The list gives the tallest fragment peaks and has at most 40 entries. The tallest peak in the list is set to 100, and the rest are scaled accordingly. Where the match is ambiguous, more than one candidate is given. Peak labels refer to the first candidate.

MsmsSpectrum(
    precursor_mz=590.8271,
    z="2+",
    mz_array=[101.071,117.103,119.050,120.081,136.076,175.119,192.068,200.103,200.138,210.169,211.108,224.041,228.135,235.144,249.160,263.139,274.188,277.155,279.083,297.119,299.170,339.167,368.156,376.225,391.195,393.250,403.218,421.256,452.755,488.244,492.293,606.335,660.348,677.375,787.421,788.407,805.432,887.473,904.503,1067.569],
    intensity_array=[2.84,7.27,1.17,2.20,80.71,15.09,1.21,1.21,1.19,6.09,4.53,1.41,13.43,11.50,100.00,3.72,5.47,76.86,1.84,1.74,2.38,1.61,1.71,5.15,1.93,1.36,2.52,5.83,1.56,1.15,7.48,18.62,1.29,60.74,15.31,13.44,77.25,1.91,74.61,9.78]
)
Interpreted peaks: y_1 +R 175.119, y_2 +V 274.188, y_3 +F 421.256, y_4 +A 492.293, y_5 +N 606.335, y_6 +A 677.375, y_7 +Q 805.432, y_7^2 403.218, y_8 +V 904.503, y_8^2 452.755, y_9 +Y 1067.569, b_2 +LY 277.155, b_3 +V 376.225, y_6-NH3 660.348, y_7-NH3 788.407, y_8-NH3 887.473, a_2 249.160, int QA 200.103, int VQ-CO 200.138, int VQ 228.135, int YV-CO 235.144, int YV 263.139, int VQA 299.170, immonium Q 101.071, immonium F 120.081, immonium Y 136.076
Best hit: LYVQANAFVR
ID confidence: 99%
Mods: none
Molecular formula: C55H85N15O14
Share of listed intensity explained: 93%
Bond coverage: 9 of 9
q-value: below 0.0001
Protein: Protein translocase subunit SecA (secA, P28366)
Position in protein: 233-242
Species: Bacillus subtilis
Measured neutral mass: 1179.640 Da
Residues the ladder does not order: none

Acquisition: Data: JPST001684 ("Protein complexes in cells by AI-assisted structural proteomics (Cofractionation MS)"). Biological source: Bacillus subtilis subsp. subtilis str. 168. The sample: strain: 168. The proteins had been digested by trypsin. MS instrument: Q Exactive.